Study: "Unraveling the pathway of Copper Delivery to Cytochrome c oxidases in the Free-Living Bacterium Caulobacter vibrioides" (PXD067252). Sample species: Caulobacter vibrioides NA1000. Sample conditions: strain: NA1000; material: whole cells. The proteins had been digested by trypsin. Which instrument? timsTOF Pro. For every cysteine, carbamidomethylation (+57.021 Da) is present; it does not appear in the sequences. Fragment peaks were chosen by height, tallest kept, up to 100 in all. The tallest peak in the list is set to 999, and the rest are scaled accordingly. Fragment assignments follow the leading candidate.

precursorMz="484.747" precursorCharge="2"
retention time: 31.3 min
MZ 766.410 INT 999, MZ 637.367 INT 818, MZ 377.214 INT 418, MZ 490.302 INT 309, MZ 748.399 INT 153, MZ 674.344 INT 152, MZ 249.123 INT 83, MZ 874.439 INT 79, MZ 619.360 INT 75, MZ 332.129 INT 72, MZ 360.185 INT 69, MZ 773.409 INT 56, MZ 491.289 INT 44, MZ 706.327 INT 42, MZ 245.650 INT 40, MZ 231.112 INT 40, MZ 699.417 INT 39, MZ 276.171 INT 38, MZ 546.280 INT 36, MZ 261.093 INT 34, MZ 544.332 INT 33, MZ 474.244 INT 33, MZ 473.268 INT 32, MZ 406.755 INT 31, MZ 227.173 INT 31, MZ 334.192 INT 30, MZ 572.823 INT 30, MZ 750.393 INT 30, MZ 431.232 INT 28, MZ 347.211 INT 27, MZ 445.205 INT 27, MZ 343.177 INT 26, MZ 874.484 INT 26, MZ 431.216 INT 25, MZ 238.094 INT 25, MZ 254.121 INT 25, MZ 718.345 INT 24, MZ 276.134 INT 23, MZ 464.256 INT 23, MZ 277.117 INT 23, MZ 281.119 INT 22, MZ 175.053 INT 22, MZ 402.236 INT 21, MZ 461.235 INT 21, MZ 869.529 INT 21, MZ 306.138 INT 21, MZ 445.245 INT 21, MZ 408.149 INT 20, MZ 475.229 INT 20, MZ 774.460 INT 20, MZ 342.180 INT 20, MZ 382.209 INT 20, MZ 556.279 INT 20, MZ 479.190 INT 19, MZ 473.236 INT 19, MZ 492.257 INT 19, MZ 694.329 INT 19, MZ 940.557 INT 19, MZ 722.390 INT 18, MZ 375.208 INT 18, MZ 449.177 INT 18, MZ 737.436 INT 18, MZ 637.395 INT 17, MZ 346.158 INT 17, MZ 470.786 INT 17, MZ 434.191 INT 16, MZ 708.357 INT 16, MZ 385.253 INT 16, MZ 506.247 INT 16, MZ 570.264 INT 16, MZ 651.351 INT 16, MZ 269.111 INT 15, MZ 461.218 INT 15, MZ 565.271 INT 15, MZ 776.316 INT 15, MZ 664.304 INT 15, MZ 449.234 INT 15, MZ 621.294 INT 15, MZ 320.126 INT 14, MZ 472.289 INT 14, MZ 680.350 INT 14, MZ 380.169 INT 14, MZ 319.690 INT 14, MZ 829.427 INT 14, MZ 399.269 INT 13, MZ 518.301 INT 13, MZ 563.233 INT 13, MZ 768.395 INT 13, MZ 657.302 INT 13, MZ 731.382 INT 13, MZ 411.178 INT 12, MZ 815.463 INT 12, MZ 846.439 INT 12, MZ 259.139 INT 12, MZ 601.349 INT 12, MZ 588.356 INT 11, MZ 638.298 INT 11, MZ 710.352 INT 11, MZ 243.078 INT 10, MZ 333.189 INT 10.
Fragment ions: y2 276.17; y3 377.21; y4 490.30; y4^2 245.65; y5 637.37; y6 766.41; y7^2 449.23; b3 332.13; b4 479.19; y2-NH3 259.14; y3-NH3 360.19; y4-H2O 472.29; y4-NH3 473.27; y5-H2O 619.36; y6-H2O 748.40; int. ME-H2O 243.08; int. EF-CO 249.12; int. ME 261.09; int. EF 277.12
Proposed peptide: AMEFITTR (prob. 99%)
Chemical formula: C42H69N11O13S
Calculated mass: 967.4797 Da
Share of listed intensity explained: 63%
Organism: Caulobacter vibrioides
Precursor neutral mass: 967.479 Da